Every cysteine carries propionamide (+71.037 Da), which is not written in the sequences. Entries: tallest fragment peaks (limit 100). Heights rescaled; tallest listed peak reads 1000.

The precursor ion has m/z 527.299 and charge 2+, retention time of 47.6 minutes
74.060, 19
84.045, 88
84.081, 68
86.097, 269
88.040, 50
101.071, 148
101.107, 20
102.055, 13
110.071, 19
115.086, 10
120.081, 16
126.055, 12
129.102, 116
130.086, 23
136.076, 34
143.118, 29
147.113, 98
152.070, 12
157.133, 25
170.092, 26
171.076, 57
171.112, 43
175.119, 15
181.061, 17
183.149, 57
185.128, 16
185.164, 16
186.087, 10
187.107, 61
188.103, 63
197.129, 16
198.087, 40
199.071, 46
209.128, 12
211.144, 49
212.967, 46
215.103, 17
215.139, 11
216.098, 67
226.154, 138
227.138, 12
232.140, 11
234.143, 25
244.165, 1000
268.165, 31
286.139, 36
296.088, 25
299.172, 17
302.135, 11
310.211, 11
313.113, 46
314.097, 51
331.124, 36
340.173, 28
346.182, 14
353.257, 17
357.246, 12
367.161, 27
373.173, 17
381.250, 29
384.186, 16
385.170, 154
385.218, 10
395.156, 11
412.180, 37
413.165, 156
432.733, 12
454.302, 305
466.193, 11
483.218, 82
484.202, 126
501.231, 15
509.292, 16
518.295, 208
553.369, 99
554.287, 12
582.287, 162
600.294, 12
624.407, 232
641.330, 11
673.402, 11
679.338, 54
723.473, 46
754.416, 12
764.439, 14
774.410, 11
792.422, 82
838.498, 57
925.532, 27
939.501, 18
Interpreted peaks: 147.113 -> y1 | 244.165 -> y2 | 357.246 -> y3 | 454.302 -> y4 | 553.369 -> y5 | 624.407 -> y6 | 723.473 -> y7 | 838.498 -> y8 | 925.532 -> y9 | 216.098 -> b2 | 331.124 -> b3 | 501.231 -> b5 | 600.294 -> b6 | 129.102 -> y1-18 | 130.086 -> y1-17 | 226.154 -> y2-18 | 227.138 -> y2-17 | 198.087 -> b2-18 | 199.071 -> b2-17 | 313.113 -> b3-18 | 314.097 -> b3-17 | 412.180 -> b4-18 | 413.165 -> b4-17 | 483.218 -> b5-18 | 484.202 -> b5-17 | 582.287 -> b6-18 | 679.338 -> b7-18 | 792.422 -> b8-18 | 101.071 -> a1 | 188.103 -> a2 | 518.295 -> prec-18^2 | 143.118 -> internal VA-28 | 171.112 -> internal VA | 183.149 -> internal PI-28 | 187.107 -> internal DV-28 | 197.129 -> internal VP | 211.144 -> internal PI | 215.103 -> internal DV | 268.165 -> internal AVP | 286.139 -> internal DVA | 302.135 -> internal SDV | 310.211 -> internal VPI | 373.173 -> internal SDVA | 381.250 -> internal AVPI | 84.045 -> imm. Q-17 | 84.081 -> imm. K-17 | 86.097 -> imm. L/I | 88.040 -> imm. D | 101.107 -> imm. K
Candidates:
1. QSDVAVPIPK - 99%
Matched intensity: 84%
Bond coverage: 9 of 9
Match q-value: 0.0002
From protein: Zeta-crystallin (CRYZ, O97764)
Residues: 25-34
Taxon: Bos taurus
Observed mass: 1052.583 Da
Peptide ends: one end was not made by the enzyme
Residues the ladder does not order: none

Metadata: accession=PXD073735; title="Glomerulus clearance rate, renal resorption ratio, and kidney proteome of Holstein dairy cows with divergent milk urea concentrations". The sample was prepared from Bos taurus. Experimental condition: strain: German Holstein; material: kidney cortex and medulla; medium: total mixed ration, 15% crude protein. Proteolysis: trypsin. The instrument in this experiment was Q Exactive HF.